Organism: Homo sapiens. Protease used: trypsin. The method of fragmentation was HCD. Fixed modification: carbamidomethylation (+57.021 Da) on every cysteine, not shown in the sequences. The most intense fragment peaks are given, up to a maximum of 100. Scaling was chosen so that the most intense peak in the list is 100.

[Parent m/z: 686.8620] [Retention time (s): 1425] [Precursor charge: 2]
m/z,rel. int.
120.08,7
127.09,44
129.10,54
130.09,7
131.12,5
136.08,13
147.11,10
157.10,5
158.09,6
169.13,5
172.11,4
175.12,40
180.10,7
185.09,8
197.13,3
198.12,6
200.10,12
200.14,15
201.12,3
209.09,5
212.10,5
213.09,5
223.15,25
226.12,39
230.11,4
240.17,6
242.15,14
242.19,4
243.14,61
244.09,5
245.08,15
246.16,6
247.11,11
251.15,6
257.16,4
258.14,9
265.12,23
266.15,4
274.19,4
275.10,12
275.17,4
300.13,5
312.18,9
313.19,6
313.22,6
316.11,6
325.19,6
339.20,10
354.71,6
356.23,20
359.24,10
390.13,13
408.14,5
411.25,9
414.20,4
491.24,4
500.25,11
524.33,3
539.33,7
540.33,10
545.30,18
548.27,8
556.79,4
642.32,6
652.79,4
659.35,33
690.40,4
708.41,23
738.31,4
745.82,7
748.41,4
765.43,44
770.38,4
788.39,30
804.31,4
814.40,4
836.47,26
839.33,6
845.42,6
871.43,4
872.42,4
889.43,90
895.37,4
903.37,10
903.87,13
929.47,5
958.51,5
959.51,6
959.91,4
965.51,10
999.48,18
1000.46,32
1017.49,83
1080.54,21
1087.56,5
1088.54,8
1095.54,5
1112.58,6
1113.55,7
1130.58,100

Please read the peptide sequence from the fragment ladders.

Precursor (2+) at m/z 686.8620: neutral mass 1371.709 Da.

From a start of water plus a proton (19.018), the y ions read from the C-terminal end:
y1 175.12: +156.10 = R
y2 246.16: +71.04 = A
y3 359.24: +113.08 = L/I
y? 545.30: +186.06 = a gap that fits W, or A + D, or E + G (order open)
y? 659.35: +114.05 = N
y? 788.39: +129.04 = E
y? 889.43: +101.04 = T
y? 1017.49: +128.06 = Q
y? 1130.58: +113.09 = L/I
From the last y ion up to MH+: 242.14 = a gap that fits E + L/I, or K + N (order open)

From the N-terminus, the b series, with one proton (1.007) as its origin:
b2 243.14: +242.13 = a gap that fits E + L/I, or K + N (order open)
b3 356.23: +113.09 = L/I

Sequence with mass gaps: [242.13 Da]LQTEN[186.06 Da]LAR. Any L could be I.

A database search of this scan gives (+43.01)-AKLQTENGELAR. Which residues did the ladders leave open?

The gap of 242.13 is (+43.01)-AK, calculated 242.138.
The gap of 186.06 is GE, calculated 186.064.
The peptide's calculated mass is 1371.711 Da.

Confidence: 0.99
Marked peaks: 158.09 -> y1-NH3, 175.12 -> y1, 212.10 -> int(QT-H2O), 226.12 -> b2-NH3, 230.11 -> int(QT), 242.15 -> int(LQ), 242.19 -> int(KL), 243.14 -> b2, 244.09 -> int(EN), 246.16 -> y2, 339.20 -> b3-NH3, 356.23 -> b3, 359.24 -> y3, 500.25 -> y9-H2O++, 545.30 -> y5, 556.79 -> y10-H2O++, 642.32 -> y6-NH3, 659.35 -> y6, 788.39 -> y7, 871.43 -> y8-H2O, 889.43 -> y8, 999.48 -> y9-H2O, 1000.46 -> y9-NH3, 1017.49 -> y9, 1113.55 -> y10-NH3, 1130.58 -> y10
Apparently also in the isolation window: EYDEAGPSIVHR (2+), giving 312.18 -> y2, 408.14 -> b3, 411.25 -> y3, 524.33 -> y4, 708.41 -> y6, 765.43 -> y7, 836.47 -> y8, 965.51 -> y9, 1080.54 -> y10